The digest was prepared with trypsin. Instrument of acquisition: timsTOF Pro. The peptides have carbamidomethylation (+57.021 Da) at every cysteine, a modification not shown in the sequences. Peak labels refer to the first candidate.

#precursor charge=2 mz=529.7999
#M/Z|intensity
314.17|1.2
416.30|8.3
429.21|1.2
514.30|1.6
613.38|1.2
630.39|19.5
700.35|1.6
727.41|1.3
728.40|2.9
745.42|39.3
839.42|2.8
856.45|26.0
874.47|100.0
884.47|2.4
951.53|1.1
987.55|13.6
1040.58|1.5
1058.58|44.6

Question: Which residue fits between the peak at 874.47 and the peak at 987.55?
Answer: A gap of 113.08 fits leucine or isoleucine (L/I), residue mass 113.08.

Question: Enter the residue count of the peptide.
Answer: 9 residues.

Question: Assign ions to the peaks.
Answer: 416.30 is y3 +KLR, 630.39 is y5 +VD, 745.42 is y6 +D, 874.47 is y7 +E, 987.55 is y8 +I, 314.17 is b3 +AIE, 514.30 is y4-NH3, 727.41 is y6-H2O, 728.40 is y6-NH3, 856.45 is y7-H2O, 1058.58 is precursor

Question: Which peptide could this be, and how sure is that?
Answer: AIEDVDKLR
Estimated confidence: 99%

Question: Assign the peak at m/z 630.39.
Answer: The identity of the m/z 630.39 peak is y5: the last 5 residues (VDKLR), charge 1+.

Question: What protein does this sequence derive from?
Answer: Succinate dehydrogenase [ubiquinone] flavoprotein subunit, mitochondrial (L917_00156, W2M498), residues 491 to 499 (shared; other genes: 1).

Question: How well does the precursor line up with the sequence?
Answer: The error is +8.0 ppm, given a calculated m/z of 529.7957.

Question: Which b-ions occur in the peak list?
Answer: b3.